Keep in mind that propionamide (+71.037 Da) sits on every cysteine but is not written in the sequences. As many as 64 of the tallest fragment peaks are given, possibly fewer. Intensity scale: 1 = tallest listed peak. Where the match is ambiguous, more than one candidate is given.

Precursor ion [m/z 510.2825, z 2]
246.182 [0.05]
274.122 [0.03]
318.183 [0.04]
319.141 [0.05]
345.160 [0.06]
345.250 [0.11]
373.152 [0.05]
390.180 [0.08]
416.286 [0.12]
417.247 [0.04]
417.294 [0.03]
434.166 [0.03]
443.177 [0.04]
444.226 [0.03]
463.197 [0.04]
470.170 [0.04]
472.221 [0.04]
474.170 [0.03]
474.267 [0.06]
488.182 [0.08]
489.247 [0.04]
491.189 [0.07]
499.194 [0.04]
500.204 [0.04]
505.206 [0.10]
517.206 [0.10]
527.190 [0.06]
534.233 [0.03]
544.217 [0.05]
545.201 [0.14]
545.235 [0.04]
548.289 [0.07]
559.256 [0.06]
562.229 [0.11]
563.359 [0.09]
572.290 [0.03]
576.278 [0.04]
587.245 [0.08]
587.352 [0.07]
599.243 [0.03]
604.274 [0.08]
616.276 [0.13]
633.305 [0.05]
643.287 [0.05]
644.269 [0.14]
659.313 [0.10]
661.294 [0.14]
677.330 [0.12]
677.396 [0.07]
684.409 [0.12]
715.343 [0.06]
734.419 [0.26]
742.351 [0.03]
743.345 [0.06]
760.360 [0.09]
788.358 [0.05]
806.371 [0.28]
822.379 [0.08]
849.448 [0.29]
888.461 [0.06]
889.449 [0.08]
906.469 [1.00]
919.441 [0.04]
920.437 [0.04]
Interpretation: IGDGNFAVVK
Certainty: 0.99
PTMs: none
Formula: C46H74N12O14
Bonds covered: 8 of 9
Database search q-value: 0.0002
Residues whose order the peaks leave open: V9-K10
Ions assigned:
y2: 246.182
int. FAV: 318.183
int. GNF: 319.141
y3: 345.250
int. GNFA: 390.180
y4: 416.286
int. DGNF: 434.166
y5: 563.359
a6: 576.278
b6-NH3: 587.245
b6: 604.274
y6: 677.396
y7: 734.419
y8: 849.448
y9-H2O: 888.461
y9-NH3: 889.449
y9: 906.469

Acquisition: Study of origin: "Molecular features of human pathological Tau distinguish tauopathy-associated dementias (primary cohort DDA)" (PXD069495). This one is from Homo sapiens. Conditions of this sample: material: cerebral cortex; clinical group: Alzheimer disease; extract: sarkosyl-insoluble fraction. Cleavage enzyme: trypsin. Spectra were acquired on timsTOF Pro.